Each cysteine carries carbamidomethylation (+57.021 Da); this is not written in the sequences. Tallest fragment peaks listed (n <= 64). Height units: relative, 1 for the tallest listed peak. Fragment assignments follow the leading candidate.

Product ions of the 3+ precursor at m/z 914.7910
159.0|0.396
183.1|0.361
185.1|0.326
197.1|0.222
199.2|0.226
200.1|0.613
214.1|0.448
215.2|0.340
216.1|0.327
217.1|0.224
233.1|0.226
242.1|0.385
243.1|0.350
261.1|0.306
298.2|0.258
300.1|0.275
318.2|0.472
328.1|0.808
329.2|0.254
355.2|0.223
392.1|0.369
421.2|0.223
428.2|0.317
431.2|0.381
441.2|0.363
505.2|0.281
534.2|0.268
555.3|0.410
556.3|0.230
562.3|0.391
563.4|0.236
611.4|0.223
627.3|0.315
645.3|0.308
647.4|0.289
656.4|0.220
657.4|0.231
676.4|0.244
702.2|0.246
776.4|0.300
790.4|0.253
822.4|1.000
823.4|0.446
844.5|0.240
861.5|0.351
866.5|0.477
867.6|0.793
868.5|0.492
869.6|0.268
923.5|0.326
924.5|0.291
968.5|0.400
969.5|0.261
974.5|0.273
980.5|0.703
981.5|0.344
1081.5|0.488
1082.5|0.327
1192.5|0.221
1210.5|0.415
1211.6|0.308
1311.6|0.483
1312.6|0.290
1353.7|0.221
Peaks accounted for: 318.2 = y2 +YK[+8.0142], 431.2 = y3 +L, 562.3 = y4 +M, 822.4 = y6 +PY, 923.5 = y7 +T, 980.5 = y8 +G, 1081.5 = y9 +T, 1210.5 = y10 +E, 1311.6 = y11 +T, 656.4 = y11 2+, 200.1 = b2 +AQ, 328.1 = b3 +Q, 441.2 = b4 +L, 627.3 = b5 +W, 790.4 = b6 +Y, 861.5 = b7 +A, 974.5 = b8 +I, 1192.5 = y10-H2O, 647.4 = y11-H2O 2+, 183.1 = b2-NH3, 300.1 = a3, 159.0 = Imm-W, 823.4 = y6 iso1, 981.5 = y8 iso1, 1082.5 = y9 iso1, 1211.6 = y10 iso1, 1312.6 = y11 iso1
Candidate: AQQLWYAIIESQTETGTPYMLYK[+8.0142] 0.99
Modifications: a heavy SILAC label on K23
Elemental formula: C120[13C]6H188N26[15N]2O38S
Intensity explained: 49%
Source protein: Ribonucleoside-diphosphate reductase large subunit (RRM1, P23921)
Residues: 386-408
Organism: Homo sapiens
Stretches of unproven order: A1-Q2, I9-Q12, P18-Y19, Y22-K23

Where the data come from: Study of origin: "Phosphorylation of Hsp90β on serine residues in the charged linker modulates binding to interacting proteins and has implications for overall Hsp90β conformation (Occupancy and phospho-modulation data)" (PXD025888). Sample origin: Homo sapiens. Mass spectrometer used: Orbitrap Fusion. Fragment masses are of low resolution, good to about 0.5 m/z.